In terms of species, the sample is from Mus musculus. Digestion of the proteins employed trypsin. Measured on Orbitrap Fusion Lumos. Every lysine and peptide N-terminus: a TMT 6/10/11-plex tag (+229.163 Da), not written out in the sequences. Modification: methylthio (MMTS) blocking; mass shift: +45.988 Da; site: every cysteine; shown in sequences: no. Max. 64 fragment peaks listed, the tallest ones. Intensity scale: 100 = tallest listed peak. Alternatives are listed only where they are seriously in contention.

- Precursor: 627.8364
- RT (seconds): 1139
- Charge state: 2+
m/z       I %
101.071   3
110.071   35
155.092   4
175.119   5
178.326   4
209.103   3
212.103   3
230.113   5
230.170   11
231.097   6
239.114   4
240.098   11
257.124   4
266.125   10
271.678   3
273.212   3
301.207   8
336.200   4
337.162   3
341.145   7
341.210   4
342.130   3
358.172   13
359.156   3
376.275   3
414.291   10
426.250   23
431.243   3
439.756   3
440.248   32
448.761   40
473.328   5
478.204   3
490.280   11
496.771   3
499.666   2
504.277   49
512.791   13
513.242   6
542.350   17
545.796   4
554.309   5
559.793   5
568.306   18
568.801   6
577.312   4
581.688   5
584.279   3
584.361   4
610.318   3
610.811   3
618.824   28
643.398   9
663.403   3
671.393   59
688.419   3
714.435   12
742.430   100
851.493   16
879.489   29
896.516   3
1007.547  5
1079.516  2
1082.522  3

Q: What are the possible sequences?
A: ALQEAHQQT
Conf.: 0.99

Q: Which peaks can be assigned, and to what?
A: 513.242 = y4, 257.124 = y4++, 584.279 = y5, 301.207 = b1, 414.291 = b2, 542.350 = b3, 671.393 = b4, 742.430 = b5, 879.489 = b6, 440.248 = b6++, 1007.547 = b7, 504.277 = b7++, 568.306 = b8++, 230.113 = y2-H2O, 231.097 = y2-NH3, 358.172 = y3-H2O, 359.156 = y3-NH3, 431.243 = b6-H2O++, 559.793 = b8-NH3++, 273.212 = a1, 643.398 = a4, 714.435 = a5, 851.493 = a6, 618.824 = precursor-H2O++, 209.103 = internal-AH, 266.125 = internal-HQ, 337.162 = internal-AHQ, 101.071 = immonium Q, 110.071 = immonium H, 230.170 = intact tag

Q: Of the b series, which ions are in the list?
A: b1, b2, b3, b4, b5, b6, b7 and b8.

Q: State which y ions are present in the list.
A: y4 and y5.